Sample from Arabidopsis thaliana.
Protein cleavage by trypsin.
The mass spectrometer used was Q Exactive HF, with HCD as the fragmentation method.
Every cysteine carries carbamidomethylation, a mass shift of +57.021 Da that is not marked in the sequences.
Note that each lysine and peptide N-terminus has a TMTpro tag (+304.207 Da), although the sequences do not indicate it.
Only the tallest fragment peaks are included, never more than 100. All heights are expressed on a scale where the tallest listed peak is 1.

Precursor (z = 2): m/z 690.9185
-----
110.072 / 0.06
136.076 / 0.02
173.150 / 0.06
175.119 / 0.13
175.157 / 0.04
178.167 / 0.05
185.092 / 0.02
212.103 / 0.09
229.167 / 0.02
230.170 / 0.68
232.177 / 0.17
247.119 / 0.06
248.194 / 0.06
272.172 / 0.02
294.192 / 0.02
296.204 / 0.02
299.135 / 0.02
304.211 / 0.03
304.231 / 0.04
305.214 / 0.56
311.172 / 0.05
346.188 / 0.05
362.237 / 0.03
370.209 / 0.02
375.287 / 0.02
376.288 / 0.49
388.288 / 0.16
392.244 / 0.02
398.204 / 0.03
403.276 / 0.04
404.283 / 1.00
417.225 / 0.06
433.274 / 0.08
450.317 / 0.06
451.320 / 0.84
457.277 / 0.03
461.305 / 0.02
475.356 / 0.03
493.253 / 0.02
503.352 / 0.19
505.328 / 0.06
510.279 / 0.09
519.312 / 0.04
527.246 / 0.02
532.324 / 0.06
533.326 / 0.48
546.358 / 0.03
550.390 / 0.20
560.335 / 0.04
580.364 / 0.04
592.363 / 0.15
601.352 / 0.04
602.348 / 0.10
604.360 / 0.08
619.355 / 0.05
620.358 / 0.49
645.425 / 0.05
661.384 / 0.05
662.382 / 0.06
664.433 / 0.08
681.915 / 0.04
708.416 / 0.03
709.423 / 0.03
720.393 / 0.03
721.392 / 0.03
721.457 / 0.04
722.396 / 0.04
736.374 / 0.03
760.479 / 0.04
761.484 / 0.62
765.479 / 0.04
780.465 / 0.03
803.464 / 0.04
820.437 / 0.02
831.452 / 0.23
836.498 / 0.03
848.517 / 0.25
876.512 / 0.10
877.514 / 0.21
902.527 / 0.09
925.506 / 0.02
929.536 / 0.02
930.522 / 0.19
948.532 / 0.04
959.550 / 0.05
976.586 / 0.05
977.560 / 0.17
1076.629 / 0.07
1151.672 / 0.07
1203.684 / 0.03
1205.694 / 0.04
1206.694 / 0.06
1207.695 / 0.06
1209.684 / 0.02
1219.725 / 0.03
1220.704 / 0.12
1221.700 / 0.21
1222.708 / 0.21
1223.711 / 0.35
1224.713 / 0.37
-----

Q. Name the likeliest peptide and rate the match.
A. VESPNVK
Assignment confidence: secure

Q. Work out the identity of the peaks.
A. internal-SP 185.092 | internal-PN 212.103 | internal-SPN 299.135 | tag ion 305.214 | internal-PNV 311.172 | a1 376.288 | internal-SPNV 398.204 | b1 404.283 | y1 451.320 | a2 505.328 | b2 533.326 | y2 550.390 | a3 592.363 | b3-18 602.348 | b3 620.358 | y3 664.433 | precursor-18^2+ 681.915 | y4 761.484 | a5 803.464 | b5 831.452 | y5 848.517 | a6 902.527 | b6 930.522 | y6-18 959.550 | y6 977.560

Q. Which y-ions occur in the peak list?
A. y1, y2, y3, y4, y5 and y6.